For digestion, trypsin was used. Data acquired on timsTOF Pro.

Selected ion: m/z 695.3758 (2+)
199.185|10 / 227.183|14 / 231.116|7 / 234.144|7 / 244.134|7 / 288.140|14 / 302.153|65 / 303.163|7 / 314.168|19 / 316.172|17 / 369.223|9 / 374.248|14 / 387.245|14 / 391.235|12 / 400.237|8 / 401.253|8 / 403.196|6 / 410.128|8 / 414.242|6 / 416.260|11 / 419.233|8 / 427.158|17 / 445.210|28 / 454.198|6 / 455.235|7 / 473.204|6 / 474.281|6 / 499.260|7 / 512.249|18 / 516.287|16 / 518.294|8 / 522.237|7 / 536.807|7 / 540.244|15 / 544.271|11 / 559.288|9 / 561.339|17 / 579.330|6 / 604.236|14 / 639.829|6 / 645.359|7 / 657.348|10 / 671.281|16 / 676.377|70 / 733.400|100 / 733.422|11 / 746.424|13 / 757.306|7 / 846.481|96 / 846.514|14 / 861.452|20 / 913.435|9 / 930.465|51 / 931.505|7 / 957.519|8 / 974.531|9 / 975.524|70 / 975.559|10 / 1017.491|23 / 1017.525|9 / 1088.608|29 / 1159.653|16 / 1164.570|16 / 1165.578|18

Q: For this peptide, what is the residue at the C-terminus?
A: R (arginine).

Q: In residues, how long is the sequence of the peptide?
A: Peptide length = 12 residues.

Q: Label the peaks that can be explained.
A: 416.260: y3 +QIR, 579.330: y4 +Y, 676.377: y5 +P, 733.400: y6 +G, 846.481: y7 +L, 975.524: y8 +E, 1088.608: y9 +L, 1159.653: y10 +A, 231.116: b2 +VM, 302.153: b3 +A, 544.271: b5 +LE, 957.519: y8-H2O, 516.287: a5, 314.168: int. ALE, 445.210: int. MALE

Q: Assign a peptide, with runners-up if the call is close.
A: VMALELGPYQIR, probability 99%

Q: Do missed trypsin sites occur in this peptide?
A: None were missed.

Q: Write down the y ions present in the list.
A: y3, y4, y5, y6, y7, y8, y9 and y10.

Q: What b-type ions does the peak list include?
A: b2, b3 and b5.